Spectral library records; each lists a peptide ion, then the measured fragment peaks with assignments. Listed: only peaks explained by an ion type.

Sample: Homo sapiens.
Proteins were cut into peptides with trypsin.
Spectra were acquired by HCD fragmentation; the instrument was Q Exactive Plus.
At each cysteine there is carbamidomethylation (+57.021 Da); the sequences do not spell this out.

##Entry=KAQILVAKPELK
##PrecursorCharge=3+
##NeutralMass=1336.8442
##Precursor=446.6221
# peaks
> 129.102 100 y1-H2O+
> 130.087 17 y1-NH3+
> 147.113 25 y1+
> 185.165 31 LV-CO internal
> 200.104 10 AQ internal
> 200.140 11 b2+
> 213.160 9 LV internal
> 227.103 11 PE internal
> 243.133 4 EL internal
> 243.649 4 y4++
> 260.197 21 y2+
> 311.174 6 b3-NH3+
> 313.186 7 AQI internal
> 340.187 7 PEL internal
> 424.253 9 b4-NH3+
> 440.945 25 p-NH3+++
> 441.285 26 b4+
> 468.285 6 y4-H2O+
> 486.293 37 y4+
> 505.834 4 y9++
> 537.347 5 b5-NH3+
> 554.362 16 b5+
> 561.349 6 y10-NH3++
> 596.381 4 b11++
> 605.383 10 y11++
> 614.387 10 y5+
> 653.430 6 b6+
> 685.425 24 y6+
> 724.470 8 b7+
> 784.488 16 y7+
> 897.575 11 y8+
//
Conf.: confident, 99%

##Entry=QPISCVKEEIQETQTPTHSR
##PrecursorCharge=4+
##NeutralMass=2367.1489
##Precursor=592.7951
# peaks
> 110.071 9 imm(H)
> 175.120 8 y1+
> 208.108 6 b2-H2O+
> 209.091 17 b2-NH3+
> 230.113 10 TQ internal
> 258.108 6 QE internal
> 262.151 8 y2+
> 299.159 26 y5++
> 349.681 8 y6++
> 399.211 7 y3+
> 405.201 6 y7-NH3++
> 409.209 5 b4-NH3+
> 464.235 12 y8++
> 500.261 10 y4+
> 519.753 7 y9-H2O++
> 527.256 7 b9-H2O++
> 528.761 7 y9++
> 579.289 7 y5-H2O+
> 583.788 39 b10-H2O++
> 584.282 33 b10-NH3++
> 588.292 31 p-H2O++++
> 588.542 26 p-NH3++++
> 597.310 100 y5+
> 647.822 7 b11-H2O++
> 648.320 8 y16+++
> 667.321 15 b6-H2O+
> 677.325 14 y17+++
> 698.357 41 y6+
> 712.357 7 b12-H2O++
> 712.849 7 b12-NH3++
> 763.377 5 b13-NH3++
> 809.395 7 y7-NH3+
> 826.421 19 y7+
> 826.902 5 b14-H2O++
> 842.413 5 y14++
> 925.445 6 b8-NH3+
> 927.467 11 y8+
> 1054.488 17 b9-NH3+
> 1056.506 12 y9+
//
Conf.: confident, 99%